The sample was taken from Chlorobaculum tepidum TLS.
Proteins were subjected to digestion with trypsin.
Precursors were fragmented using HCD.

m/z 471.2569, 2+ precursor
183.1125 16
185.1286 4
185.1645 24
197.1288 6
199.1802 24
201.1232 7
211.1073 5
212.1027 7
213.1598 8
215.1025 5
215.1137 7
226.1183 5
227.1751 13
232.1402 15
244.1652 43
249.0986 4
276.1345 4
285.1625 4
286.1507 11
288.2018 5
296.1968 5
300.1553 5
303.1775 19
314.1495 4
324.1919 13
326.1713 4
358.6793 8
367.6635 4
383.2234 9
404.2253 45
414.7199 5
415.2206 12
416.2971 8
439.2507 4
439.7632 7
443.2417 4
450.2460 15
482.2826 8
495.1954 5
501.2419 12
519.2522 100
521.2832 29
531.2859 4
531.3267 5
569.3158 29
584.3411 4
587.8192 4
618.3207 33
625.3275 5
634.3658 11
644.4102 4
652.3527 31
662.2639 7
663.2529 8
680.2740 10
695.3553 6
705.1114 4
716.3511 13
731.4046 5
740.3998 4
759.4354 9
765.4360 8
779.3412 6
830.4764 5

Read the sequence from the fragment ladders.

With a charge of 2+, the precursor at m/z 471.2569 amounts to 940.499 Da as a neutral molecule.

Reading from the C-terminal end, the y series starts at water plus a proton (19.018):
y2 232.1402: +213.1224 = a gap that could be G + R, or N + V
y3 303.1775: +71.0373 = A
y4 404.2253: +101.0478 = T
y5 519.2522: +115.0269 = D
y6 618.3207: +99.0685 = V
y7 731.4046: +113.0839 = L/I
y8 830.4764: +99.0718 = V
Interval from the last y ion to the full peptide (MH+): 111.03 = a gap, left open

b series, N-terminal end first, starting from the mass of a proton (1.007):
b? 211.1073: +210.1000 = a gap, left open
b? 324.1919: +113.0846 = L/I

Together the steps give [gap 111.03]VLVDTA[gap 213.1224], with each open stretch written as its mass. L = Leu or Ile.

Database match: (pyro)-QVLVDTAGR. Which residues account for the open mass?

111.03 Da is (pyro)-Q, whose residues add up to 111.032.
213.1224 Da is GR, whose residues add up to 213.123.
Its calculated mass is 940.498 Da, and the precursor gives 940.499.

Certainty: firm
Annotated peaks: [(232.1402, "y2"), (303.1775, "y3"), (404.2253, "y4"), (519.2522, "y5"), (618.3207, "y6"), (731.4046, "y7"), (830.4764, "y8"), (211.1073, "b2"), (324.1919, "b3"), (215.1137, "y2-17"), (286.1507, "y3-17"), (501.2419, "y5-18"), (183.1125, "a2"), (296.1968, "a3")]
Probably co-isolated: QHNDANVLAFGAR/3 at m/z 471.57, with y4 450.2460, b4 495.1954, y5 521.2832, y6 634.3658, b6 680.2740, b7 779.3412